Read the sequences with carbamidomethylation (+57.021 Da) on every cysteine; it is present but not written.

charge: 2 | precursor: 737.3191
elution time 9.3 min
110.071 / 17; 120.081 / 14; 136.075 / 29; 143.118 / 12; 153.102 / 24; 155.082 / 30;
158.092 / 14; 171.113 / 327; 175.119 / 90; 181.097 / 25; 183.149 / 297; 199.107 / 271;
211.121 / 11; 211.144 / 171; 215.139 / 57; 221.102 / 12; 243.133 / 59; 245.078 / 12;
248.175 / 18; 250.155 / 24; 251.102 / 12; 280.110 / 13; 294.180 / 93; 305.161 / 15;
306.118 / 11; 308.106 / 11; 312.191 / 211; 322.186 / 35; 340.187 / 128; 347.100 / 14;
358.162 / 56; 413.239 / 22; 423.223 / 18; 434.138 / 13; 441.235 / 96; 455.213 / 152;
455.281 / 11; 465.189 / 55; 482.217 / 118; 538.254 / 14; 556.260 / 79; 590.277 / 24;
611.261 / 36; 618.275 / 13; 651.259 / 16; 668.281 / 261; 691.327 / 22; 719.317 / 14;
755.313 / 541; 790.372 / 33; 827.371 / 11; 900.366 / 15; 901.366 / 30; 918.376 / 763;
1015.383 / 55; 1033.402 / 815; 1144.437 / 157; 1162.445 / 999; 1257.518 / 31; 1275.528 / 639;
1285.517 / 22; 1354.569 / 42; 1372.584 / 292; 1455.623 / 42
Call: TPLEDYSGECFR (0.99)
Molecular formula: C63H92N16O23S
Precursor mass error: -0.4 ppm
Share of listed intensity explained: 95%
Bond coverage: 11 of 11
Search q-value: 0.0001
Measured neutral mass: 1472.624 Da
Residues whose order the peaks leave open: none
Labelled peaks:
- immonium F, 120.081
- immonium Y, 136.075
- y1-NH3, 158.092
- a2, 171.113
- y1, 175.119
- b2-H2O, 181.097
- int(PL-CO), 183.149
- b2, 199.107
- int(PL), 211.144
- int(LE-CO), 215.139
- int(LE), 243.133
- int(ED), 245.078
- int(YS), 251.102
- int(CF-CO), 280.110
- b3-H2O, 294.180
- y2-NH3, 305.161
- int(CF), 308.106
- b3, 312.191
- y2, 322.186
- int(PLE), 340.187
- int(GEC), 347.100
- int(LED), 358.162
- a4, 413.239
- b4-H2O, 423.223
- b4, 441.235
- int(PLED), 455.213
- y3-NH3, 465.189
- y3, 482.217
- b5-H2O, 538.254
- b5, 556.260
- y4, 611.261
- int(PLEDY), 618.275
- y5-NH3, 651.259
- y5, 668.281
- a6, 691.327
- b6, 719.317
- y6, 755.313
- y7-H2O, 900.366
- y7, 918.376
- y8-H2O, 1015.383
- y8, 1033.402
- y9-H2O, 1144.437
- y9, 1162.445
- y10-H2O, 1257.518
- y10, 1275.528
- y11-H2O, 1354.569
- y11, 1372.584

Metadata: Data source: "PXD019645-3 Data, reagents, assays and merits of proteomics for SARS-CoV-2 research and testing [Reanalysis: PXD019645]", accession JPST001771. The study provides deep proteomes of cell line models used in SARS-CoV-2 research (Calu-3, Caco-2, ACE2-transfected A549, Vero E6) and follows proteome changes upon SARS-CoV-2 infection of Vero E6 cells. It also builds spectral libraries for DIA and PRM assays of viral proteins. Conditions of this sample: material: cells. The digest was prepared with trypsin. The instrument used was Orbitrap Fusion Lumos.